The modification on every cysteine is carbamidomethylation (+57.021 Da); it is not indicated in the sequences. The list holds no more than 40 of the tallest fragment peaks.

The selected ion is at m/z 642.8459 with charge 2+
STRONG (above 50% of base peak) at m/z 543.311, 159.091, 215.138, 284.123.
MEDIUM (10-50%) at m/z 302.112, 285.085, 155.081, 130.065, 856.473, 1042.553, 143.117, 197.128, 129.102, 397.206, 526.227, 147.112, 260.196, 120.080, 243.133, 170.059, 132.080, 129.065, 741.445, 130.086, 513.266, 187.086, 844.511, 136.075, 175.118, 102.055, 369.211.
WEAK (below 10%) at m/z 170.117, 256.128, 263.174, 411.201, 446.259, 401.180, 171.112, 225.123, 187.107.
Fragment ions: 102.055 [a(1)] | 129.102 [y(1)-H2O] | 130.086 [y(1)-NH3] | 147.112 [y(1)] | 155.081 [internal PG] | 159.091 [immonium W] | 197.128 [internal VP] | 215.138 [a(2)] | 225.123 [b(2)-H2O] | 243.133 [b(2)] | 260.196 [y(2)] | 284.123 [internal PGE] | 302.112 [internal WD] | 397.206 [internal PGEL] | 401.180 [internal WDV] | 411.201 [b(3)-H2O] | 446.259 [y(4)] | 513.266 [y(9)-NH3²⁺] | 526.227 [b(4)-H2O] | 543.311 [y(5)] | 741.445 [y(7)] | 856.473 [y(8)] | 1042.553 [y(9)]
Candidate peptides:
1. EIWDVVPGELK 0.99
Mods: none; Molecular formula: C60H93N13O18; Calculated mass: 1283.6762 Da; Mass error: +0.9 ppm; Bonds covered: 7 of 10; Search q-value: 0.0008; Organism: Brugia malayi

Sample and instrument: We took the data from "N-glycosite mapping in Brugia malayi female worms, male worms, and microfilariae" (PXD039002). Derived from Brugia malayi. The sample: material: microfilariae; time: microfilariae; treatment: PNGase F deglycosylation in 18O water; extract: total tryptic peptides (no enrichment). Proteins were proteolysed with trypsin. The peptide ions were fragmented by HCD; the mass spectrometer was Q Exactive.